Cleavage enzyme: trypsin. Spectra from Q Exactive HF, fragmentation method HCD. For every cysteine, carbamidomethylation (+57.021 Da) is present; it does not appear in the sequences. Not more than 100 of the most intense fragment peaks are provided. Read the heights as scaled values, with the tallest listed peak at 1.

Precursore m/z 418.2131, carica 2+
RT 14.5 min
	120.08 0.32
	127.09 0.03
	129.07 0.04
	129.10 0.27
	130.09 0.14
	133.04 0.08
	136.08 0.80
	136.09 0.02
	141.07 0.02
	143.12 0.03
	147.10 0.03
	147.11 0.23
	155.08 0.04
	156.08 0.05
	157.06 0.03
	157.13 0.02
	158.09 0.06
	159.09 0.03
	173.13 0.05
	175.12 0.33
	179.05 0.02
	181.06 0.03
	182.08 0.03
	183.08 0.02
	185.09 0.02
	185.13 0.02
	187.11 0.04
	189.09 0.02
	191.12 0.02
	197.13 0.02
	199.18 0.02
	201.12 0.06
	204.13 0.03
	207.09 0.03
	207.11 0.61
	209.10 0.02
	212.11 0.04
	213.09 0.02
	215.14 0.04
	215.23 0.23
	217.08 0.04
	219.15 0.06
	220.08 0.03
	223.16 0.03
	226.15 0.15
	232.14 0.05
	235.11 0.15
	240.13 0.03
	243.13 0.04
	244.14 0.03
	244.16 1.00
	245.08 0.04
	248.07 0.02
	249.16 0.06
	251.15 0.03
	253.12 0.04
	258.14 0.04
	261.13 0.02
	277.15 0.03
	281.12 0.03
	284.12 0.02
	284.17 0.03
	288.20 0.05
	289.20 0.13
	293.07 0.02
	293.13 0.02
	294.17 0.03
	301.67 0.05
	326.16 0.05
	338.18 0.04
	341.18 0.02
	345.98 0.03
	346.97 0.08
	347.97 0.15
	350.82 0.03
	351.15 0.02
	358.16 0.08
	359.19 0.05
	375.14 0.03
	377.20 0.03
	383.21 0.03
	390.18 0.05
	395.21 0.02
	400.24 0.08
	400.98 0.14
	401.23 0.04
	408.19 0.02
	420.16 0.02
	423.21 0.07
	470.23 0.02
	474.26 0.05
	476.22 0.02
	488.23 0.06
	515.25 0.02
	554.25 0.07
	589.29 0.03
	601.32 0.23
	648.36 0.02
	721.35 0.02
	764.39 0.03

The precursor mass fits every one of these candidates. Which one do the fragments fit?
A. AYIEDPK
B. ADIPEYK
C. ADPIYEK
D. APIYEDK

A, sequence AYIEDPK. Matched ions (b and y): 6 for A, 2 for B, 3 for C and 3 for D.

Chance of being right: 99%
Annotated peaks:
129.10: y(1)-H2O
130.09: y(1)-NH3
136.08: Y immonium
147.11: y(1)
185.09: int DP-CO
207.11: a(2)
213.09: int DP
215.14: int IE-CO
217.08: int ED-CO
226.15: y(2)-H2O
235.11: b(2)
243.13: int IE
244.16: y(2)
245.08: int ED
249.16: int YI-CO
277.15: int YI
341.18: y(3)-H2O
358.16: int IED
359.19: y(3)
488.23: y(4)
601.32: y(5)